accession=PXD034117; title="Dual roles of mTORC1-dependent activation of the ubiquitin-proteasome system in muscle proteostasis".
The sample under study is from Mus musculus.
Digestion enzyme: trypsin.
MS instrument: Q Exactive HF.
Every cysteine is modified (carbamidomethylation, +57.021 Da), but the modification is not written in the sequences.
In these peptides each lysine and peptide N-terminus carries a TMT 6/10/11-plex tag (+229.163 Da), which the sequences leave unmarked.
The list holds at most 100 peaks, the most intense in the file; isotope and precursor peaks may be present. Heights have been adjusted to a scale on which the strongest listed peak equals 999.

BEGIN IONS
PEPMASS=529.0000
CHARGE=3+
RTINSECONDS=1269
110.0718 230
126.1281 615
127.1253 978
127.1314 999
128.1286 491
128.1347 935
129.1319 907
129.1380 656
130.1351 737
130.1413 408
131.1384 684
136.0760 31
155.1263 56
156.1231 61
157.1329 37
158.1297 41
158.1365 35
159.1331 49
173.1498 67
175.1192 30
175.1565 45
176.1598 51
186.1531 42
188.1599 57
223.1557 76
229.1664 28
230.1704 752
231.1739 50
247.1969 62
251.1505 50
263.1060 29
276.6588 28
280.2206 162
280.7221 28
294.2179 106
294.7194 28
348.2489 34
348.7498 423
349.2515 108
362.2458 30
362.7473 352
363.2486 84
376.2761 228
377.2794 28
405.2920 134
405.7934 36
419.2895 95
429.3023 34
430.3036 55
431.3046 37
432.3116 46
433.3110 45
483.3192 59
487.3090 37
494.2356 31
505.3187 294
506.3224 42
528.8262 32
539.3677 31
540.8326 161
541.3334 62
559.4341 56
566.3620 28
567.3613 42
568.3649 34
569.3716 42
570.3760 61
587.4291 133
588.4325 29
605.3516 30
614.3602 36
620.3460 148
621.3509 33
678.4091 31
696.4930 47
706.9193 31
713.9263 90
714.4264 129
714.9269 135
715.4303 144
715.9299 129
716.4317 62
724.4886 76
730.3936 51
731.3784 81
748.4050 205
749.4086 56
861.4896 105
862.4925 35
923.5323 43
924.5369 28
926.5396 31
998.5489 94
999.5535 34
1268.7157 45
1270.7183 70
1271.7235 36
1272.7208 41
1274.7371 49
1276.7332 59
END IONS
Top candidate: KHIQDEK
How sure: fairly high
PTMs: only the fixed ones; Monoisotopic mass: 1583.9604 Da; Mass error: +11.2 ppm; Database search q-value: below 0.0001; Protein's organism: Mus musculus; Order taken from the database: none
Peak labels: immonium H = 110.0718, reporter ion = 126.1281, reporter ion = 127.1253, reporter ion = 127.1314, reporter ion = 128.1286, reporter ion = 128.1347, reporter ion = 129.1319, reporter ion = 129.1380, reporter ion = 130.1351, reporter ion = 130.1413, reporter ion = 131.1384, intact tag = 230.1704, intact tag 13C = 231.1739, b1++ = 294.2179, b1++ 13C = 294.7194, b2++ = 362.7473, b2++ 13C = 363.2486, y1 = 376.2761, y1 13C = 377.2794, b3++ = 419.2895, b4++ = 483.3192, y2-H2O = 487.3090, HIQD internal = 494.2356, y2 = 505.3187, y2 13C = 506.3224, b5++ = 540.8326, b5++ 13C = 541.3334, a1 = 559.4341, b1 = 587.4291, b1 13C = 588.4325, b6++ = 605.3516, y3 = 620.3460, y3 13C = 621.3509, a2 = 696.4930, b2 = 724.4886, y4-H2O = 730.3936, y4-NH3 = 731.3784, y4 = 748.4050, y4 13C = 749.4086, y5 = 861.4896, y5 13C = 862.4925, y6 = 998.5489, y6 13C = 999.5535